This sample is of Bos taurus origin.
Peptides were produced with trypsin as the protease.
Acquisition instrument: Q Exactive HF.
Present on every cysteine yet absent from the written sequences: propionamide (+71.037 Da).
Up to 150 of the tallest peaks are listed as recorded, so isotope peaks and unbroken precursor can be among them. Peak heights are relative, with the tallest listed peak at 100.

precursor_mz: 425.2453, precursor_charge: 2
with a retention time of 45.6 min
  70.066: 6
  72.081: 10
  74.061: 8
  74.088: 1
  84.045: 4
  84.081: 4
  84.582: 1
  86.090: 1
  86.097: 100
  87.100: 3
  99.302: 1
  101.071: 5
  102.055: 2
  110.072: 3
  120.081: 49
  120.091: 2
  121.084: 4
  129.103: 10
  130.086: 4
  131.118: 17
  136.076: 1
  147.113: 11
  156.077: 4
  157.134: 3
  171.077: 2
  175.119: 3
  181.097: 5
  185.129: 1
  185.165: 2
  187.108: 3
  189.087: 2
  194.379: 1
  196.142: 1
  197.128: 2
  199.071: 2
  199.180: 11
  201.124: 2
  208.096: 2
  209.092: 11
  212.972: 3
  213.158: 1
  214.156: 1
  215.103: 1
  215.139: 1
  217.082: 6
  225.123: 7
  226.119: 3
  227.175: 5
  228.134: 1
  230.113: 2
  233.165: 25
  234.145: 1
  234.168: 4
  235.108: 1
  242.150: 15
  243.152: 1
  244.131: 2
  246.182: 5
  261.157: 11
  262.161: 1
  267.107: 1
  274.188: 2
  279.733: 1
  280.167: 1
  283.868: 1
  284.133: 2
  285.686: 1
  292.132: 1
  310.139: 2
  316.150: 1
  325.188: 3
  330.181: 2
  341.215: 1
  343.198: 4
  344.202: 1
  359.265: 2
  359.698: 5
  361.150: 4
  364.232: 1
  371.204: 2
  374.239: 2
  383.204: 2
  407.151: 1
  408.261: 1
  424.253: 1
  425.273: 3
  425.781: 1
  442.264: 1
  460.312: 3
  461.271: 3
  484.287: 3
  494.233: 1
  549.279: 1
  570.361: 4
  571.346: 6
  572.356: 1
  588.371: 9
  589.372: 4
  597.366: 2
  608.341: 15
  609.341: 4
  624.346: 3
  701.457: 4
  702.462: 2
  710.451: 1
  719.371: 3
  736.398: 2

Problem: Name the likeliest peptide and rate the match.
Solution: LQFSLNK (very high)

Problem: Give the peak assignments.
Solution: 147.11: y1; 261.16: y2; 374.24: y3; 461.27: y4; 608.34: y5; 736.40: y6; 242.15: b2; 129.10: y1-H2O; 130.09: y1-NH3; 244.13: y2-NH3; 719.37: y6-NH3; 359.70: y6-H2O++; 225.12: b2-NH3; 371.20: b3-H2O; 214.16: a2; 201.12: internal SL; 228.13: internal LN; 235.11: internal FS; 84.05: Q-NH3 immonium; 84.08: K-NH3 immonium; 86.10: L/I immonium; 101.07: Q immonium; 120.08: F immonium; 87.10: L/I immonium isotope; 121.08: F immonium isotope; 243.15: b2 isotope; 262.16: y2 isotope; 609.34: y5 isotope

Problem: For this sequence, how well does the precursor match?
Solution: The computed m/z is 425.2451; the error is therefore +0.5 ppm.

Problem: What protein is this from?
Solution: Cadherin related family member 2 (CDHR2, A0ABI0NJ88), residues 1131 to 1137.

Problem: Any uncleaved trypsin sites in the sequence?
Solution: No missed cleavages.

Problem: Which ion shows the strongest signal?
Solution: The peak at m/z 86.097 comes from L/I immonium, that is, the immonium ion of leucine or isoleucine.